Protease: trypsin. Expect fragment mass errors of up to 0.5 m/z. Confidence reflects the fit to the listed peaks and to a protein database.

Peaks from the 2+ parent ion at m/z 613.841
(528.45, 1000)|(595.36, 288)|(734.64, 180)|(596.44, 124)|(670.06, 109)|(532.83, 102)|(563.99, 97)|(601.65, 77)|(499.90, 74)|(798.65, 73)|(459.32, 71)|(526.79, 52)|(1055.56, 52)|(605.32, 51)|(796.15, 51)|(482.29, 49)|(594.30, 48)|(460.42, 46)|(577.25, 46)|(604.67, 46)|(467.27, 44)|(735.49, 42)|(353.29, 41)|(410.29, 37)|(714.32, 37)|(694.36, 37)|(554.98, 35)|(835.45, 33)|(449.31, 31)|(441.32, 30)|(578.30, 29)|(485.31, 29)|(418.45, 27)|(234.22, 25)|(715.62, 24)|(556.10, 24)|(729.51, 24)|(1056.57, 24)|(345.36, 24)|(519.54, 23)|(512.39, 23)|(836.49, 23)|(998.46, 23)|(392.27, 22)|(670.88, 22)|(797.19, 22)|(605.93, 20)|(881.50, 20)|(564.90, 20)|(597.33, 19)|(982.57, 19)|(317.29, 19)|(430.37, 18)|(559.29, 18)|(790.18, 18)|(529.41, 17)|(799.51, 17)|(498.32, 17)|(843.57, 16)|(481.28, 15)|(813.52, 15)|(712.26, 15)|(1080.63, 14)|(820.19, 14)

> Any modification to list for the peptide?
The answer is no.

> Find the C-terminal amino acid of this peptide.
K, lysine.

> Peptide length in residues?
Number of residues: 12.

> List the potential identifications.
{"GNPDNISVLGIK": "almost certain, 99%"}

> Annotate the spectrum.
y5-NH3 at 512.39 | y10++ at 528.45 | b6-NH3 at 594.30 | y7 at 729.51 | y10 at 1055.56 | y10 M+1 at 1056.57

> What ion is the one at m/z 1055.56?
m/z: 1055.56 | Ion: y10 | Description: the last 10 residues (PDNISVLGIK), charge 1+

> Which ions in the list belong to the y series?
y7 and y10.

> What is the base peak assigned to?
m/z 528.45 is assigned as y10++, that is, the last 10 residues (PDNISVLGIK), charge 2+.